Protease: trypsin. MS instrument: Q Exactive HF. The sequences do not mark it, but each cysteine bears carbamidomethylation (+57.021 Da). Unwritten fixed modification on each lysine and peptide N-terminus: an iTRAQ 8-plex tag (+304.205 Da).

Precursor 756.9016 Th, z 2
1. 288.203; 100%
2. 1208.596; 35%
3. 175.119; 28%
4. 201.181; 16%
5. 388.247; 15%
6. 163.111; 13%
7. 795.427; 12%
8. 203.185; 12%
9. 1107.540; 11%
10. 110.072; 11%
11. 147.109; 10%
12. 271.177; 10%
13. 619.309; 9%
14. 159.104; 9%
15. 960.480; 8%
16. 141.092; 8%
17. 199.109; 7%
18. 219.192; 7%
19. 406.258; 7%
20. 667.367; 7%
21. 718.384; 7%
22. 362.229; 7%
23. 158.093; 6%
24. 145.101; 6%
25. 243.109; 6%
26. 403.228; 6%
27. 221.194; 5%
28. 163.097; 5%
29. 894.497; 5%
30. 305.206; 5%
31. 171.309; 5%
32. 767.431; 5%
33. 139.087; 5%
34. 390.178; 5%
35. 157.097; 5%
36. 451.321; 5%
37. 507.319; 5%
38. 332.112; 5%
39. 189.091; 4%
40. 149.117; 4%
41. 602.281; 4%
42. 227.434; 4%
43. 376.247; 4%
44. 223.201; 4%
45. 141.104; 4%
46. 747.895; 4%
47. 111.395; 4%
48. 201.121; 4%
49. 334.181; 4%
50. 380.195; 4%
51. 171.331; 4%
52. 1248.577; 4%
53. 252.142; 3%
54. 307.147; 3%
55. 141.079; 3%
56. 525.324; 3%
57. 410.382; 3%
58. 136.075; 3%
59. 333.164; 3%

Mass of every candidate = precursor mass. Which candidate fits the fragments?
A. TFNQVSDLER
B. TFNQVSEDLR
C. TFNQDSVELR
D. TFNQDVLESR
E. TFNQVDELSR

The answer is B, TFNQVSEDLR. Matched b and y ion counts: 9 for A, 11 for B, 8 for C, 7 for D and 9 for E.

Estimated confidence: 99%
Peaks accounted for: {"158.093": "y1-NH3", "175.119": "y1", "243.109": "internal NQ", "271.177": "y2-NH3", "288.203": "y2", "390.178": "internal FNQ", "403.228": "y3", "406.258": "b1", "525.324": "a2", "602.281": "y5-NH3", "619.309": "y5", "667.367": "b3", "718.384": "y6", "747.895": "precursor-H2O 2+", "767.431": "a4", "795.427": "b4", "894.497": "b5", "960.480": "y8", "1107.540": "y9", "1208.596": "b8-NH3"}